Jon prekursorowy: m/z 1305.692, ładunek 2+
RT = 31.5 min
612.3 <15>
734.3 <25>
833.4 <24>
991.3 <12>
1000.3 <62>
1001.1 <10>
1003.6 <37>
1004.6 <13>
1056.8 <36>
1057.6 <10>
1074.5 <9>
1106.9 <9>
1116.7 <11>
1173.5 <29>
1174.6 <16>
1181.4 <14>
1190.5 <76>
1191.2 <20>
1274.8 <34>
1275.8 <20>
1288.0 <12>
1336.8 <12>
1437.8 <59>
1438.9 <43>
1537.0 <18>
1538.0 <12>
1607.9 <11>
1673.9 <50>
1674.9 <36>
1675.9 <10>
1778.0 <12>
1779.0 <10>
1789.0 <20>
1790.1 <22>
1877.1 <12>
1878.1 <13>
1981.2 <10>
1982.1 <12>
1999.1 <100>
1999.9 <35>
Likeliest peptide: GC(+71.04)PAVLPIDHVYGTLGIVGATTTQR
Certainty: more likely than not
Precursor neutral mass: 2609.369 Da
Fragment annotation: 734.3 is y7, 833.4 is y8 +V, 1003.6 is y10 +GI, 1116.7 is y11 +L, 1274.8 is y13 +GT, 1437.8 is y14 +Y, 1537.0 is y15 +V, 1673.9 is y16 +H, 1789.0 is y17 +D, 1999.1 is y19 +PI, 1000.3 is y19++, 1056.8 is y20++ +L, 1190.5 is y23++ +PAV, 612.3 is b6, 1074.5 is b10, 1173.5 is b11 +V, 1336.8 is b12 +Y, 1607.9 is b15 +GTL, 1778.0 is b17 +GI, 1877.1 is b18 +V, 1981.2 is y19-H2O, 991.3 is y19-H2O++, 1004.6 is y10 isotope, 1174.6 is b11 isotope, 1275.8 is y13 isotope, 1438.9 is y14 isotope, 1538.0 is y15 isotope, 1674.9 is y16 isotope, 1779.0 is b17 isotope, 1790.1 is y17 isotope, 1878.1 is b18 isotope, 1982.1 is y19-H2O isotope

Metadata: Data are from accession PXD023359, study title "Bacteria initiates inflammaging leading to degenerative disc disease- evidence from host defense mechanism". Species of origin: Homo sapiens. Recorded for this sample: clinical group: herniated disc. Digestion was done with trypsin. Fragmentation: CID; instrument: LTQ Orbitrap Velos. Fragment masses are of low resolution, good to about 0.5 m/z.